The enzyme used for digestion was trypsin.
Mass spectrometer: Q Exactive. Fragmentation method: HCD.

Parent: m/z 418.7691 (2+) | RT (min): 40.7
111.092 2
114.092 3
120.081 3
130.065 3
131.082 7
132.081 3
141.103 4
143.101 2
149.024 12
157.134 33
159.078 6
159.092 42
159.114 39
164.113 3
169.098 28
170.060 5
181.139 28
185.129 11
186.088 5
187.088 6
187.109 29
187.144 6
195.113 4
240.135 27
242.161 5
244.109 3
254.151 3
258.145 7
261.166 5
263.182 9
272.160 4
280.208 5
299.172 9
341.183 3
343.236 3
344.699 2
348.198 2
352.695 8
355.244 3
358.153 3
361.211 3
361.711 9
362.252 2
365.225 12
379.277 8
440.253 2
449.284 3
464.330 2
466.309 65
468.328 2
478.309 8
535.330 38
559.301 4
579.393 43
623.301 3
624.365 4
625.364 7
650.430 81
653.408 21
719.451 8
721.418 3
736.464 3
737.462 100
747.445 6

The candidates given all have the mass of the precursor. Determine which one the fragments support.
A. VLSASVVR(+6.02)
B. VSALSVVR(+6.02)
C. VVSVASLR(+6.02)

VSALSVVR(+6.02) (B).

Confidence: 0.99
What each peak is:
internal-SA-CO 131.082
internal-AL-CO 157.134
internal-SA 159.078
a2 159.114
y1-NH3 164.113
b2-H2O 169.098
y1 181.139
internal-AL 185.129
b2 187.109
b3-H2O 240.135
internal-SAL-H2O 254.151
b3 258.145
y2-NH3 263.182
internal-SAL 272.160
y2 280.208
y3-NH3 362.252
y3 379.277
b5-H2O 440.253
y4-NH3 449.284
y4 466.309
y5 579.393
y6 650.430
y7-H2O 719.451
y7 737.462